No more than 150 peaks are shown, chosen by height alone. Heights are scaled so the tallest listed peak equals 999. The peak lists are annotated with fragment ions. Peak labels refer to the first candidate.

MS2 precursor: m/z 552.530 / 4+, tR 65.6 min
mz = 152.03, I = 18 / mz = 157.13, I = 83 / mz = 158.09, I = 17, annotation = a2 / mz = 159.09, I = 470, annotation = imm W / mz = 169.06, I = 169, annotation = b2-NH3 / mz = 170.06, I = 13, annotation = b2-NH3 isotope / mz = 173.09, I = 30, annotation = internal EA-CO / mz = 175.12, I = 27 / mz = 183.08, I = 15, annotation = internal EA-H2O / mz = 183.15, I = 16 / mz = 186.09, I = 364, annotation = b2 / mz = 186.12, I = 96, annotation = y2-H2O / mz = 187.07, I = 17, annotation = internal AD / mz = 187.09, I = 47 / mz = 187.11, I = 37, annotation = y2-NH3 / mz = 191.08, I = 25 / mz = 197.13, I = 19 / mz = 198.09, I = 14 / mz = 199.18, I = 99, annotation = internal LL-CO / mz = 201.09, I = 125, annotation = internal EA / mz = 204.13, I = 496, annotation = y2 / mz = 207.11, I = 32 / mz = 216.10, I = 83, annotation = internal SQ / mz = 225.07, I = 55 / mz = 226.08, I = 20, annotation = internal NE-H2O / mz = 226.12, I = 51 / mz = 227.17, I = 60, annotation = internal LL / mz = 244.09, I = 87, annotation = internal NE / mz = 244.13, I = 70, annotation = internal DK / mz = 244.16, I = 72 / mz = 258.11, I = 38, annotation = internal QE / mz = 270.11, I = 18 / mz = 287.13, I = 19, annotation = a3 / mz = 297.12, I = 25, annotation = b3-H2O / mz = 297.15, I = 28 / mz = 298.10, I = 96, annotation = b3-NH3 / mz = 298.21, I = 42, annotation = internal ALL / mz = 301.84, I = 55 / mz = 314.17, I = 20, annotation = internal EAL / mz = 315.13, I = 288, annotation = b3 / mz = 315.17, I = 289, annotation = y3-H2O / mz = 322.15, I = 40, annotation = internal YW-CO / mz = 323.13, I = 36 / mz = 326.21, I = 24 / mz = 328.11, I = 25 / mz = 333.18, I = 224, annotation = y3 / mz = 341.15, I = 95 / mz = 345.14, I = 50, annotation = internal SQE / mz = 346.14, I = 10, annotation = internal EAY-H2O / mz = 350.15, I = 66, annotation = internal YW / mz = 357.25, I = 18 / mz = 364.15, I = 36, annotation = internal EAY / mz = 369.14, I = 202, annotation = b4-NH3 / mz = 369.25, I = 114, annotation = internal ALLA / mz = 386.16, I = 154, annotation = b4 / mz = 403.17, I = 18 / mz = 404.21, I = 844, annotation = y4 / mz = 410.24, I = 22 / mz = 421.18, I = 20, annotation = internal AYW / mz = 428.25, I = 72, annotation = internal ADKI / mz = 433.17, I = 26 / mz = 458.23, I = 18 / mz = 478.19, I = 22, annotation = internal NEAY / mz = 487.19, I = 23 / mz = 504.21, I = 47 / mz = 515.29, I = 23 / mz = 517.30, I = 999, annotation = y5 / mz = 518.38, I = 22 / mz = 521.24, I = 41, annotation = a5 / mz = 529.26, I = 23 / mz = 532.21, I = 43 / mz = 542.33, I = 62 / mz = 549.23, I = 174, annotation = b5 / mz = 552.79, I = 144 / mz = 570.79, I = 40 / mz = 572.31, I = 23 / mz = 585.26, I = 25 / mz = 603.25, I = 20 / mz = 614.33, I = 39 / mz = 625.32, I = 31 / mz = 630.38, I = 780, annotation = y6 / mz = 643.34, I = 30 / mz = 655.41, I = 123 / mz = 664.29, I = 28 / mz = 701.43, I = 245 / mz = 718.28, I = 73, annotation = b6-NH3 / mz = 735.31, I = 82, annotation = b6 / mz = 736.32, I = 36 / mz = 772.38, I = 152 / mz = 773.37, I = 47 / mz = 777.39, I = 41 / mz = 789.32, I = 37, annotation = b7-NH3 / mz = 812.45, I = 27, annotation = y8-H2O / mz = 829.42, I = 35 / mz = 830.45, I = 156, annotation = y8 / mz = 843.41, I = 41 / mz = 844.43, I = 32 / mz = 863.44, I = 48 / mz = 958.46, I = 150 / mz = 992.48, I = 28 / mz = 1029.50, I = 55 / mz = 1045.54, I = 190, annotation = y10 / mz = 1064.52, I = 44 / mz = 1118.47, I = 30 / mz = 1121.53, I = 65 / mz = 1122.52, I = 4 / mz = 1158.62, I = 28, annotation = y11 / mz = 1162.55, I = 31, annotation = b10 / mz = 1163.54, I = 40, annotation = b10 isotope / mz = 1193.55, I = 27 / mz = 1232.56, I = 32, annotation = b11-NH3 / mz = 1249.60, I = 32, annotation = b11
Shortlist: {"ANEAYWADKISQEALLAEGK": "99%"}
Molecular formula: C98H151N25O33; Backbone bonds with an ion: 14 of 19; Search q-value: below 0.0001; Taxon: Sordaria macrospora; Neutral mass: 2206.091 Da

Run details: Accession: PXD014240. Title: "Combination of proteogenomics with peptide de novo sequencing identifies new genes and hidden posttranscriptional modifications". This sample is of Sordaria macrospora origin. Recorded for this sample: strain: R19027 (wild type); genotype: wild type; genome: PRJNA391581; material: mycelium; time: 7 days; medium: BMM liquid medium; method: trypsin digestion, pH 8. The protein sample was treated with trypsin for digestion.